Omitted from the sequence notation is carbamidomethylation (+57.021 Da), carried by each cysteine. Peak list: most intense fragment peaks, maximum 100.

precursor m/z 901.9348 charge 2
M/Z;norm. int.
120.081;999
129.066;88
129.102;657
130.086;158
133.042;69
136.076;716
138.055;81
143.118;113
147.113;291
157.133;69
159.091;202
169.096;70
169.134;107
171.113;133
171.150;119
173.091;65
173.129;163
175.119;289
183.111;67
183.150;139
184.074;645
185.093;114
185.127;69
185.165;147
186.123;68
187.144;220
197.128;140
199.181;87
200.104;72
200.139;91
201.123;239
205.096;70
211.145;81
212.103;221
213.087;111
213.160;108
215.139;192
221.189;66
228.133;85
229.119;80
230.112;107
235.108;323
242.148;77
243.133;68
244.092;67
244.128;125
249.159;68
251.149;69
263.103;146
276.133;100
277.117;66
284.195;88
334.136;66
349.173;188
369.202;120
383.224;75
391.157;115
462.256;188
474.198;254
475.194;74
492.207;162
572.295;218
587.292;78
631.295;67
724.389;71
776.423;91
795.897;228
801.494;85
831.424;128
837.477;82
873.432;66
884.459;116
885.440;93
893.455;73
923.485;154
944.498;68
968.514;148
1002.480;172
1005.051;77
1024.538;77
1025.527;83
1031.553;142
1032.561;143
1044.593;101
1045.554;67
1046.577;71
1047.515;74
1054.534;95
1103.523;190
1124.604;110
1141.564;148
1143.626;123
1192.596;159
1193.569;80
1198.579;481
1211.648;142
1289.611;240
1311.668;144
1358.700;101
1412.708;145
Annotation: y1+ +K = 147.113; y3+ +SD = 349.173; y4+ +I = 462.256; y7+ +NSI = 776.423; y8+ +F = 923.485; y9+ +M = 1054.534; y10+ +S = 1141.564; y11+ +G = 1198.579; y12+ +L = 1311.668; y13+ +T = 1412.708; b2+ +DF = 263.103; b3+ +Q = 391.157; b4+ +T = 492.207; y1-H2O+ = 129.102; y1-NH3+ = 130.086; y2-H2O+ = 244.128; b4-H2O+ = 474.198; b5-H2O+ = 587.292; a2+ = 235.108; imm F = 120.081
ID: DFQTLGSMFNSIISDK
Confidence: 0.99
Modified residues: none; Chemical formula: C79H123N19O27S; Precursor error: -0.3 ppm; Bonds covered: 11 of 15; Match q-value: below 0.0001; Neutral mass: 1801.855 Da

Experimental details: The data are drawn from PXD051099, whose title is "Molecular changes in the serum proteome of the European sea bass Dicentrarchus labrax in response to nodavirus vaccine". Species: Dicentrarchus labrax. Sample conditions: material: blood serum. The proteins were cleaved with trypsin. The spectra were recorded on Orbitrap Exploris 480.